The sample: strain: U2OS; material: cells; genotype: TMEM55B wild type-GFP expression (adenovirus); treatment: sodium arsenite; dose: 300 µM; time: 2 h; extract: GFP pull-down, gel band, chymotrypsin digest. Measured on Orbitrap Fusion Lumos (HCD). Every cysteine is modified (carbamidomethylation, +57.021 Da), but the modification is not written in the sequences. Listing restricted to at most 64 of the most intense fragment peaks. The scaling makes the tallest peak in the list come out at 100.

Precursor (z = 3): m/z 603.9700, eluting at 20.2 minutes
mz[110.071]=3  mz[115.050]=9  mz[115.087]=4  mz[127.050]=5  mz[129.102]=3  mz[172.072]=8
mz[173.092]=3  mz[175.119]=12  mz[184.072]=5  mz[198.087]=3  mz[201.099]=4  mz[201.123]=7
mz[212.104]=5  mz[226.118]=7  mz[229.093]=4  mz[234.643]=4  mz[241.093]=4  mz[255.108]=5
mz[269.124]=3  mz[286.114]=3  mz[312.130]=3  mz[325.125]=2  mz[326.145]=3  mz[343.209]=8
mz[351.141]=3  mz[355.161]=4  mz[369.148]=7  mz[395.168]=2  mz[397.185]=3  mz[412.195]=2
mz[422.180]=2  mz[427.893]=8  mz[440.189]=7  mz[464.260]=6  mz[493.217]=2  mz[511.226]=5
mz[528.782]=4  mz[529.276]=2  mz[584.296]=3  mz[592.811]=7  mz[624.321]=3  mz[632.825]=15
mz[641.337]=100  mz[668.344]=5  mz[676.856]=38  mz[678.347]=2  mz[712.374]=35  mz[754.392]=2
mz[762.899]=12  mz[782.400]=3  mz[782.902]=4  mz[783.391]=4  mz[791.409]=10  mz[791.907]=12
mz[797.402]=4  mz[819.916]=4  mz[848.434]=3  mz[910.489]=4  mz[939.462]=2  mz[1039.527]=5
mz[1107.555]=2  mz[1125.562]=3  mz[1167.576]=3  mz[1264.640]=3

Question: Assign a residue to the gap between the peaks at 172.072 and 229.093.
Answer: The observed gap, 57.021, agrees with the residue mass of glycine (G), 57.021.

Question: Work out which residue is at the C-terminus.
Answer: Arginine, symbol R.

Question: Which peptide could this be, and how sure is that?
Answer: GGGGGTAAPQELNNSRPAR
P(correct): 0.99

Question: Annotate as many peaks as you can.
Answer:
y1 175.119
y3 343.209
y8++ 464.260
y9++ 528.782
y10++ 592.811
y11++ 641.337
y12++ 676.856
y13++ 712.374
y14++ 762.899
y15++ 791.409
y16++ 819.916
y17++ 848.434
b2 115.050
b3 172.072
b4 229.093
b5 286.114
y7-NH3 797.402
y8-NH3 910.489
y9-NH3 1039.527
y10-NH3++ 584.296
y11-NH3 1264.640
y11-NH3++ 632.825
y12-NH3++ 668.344
y14-NH3++ 754.392
y15-H2O++ 782.400
y15-NH3++ 782.902
b6-H2O 369.148
b7-H2O 440.189
b8-H2O 511.226
a4 201.099
int TA 173.092
int PQ 226.118
int PQE 355.161
y15++ isotope 791.907

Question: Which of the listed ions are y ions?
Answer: y1, y3, y8, y9, y10, y11, y12, y13, y14, y15, y16 and y17.

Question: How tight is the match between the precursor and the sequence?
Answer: The calculated m/z equals 603.9699; accordingly, the error equals +0.2 ppm.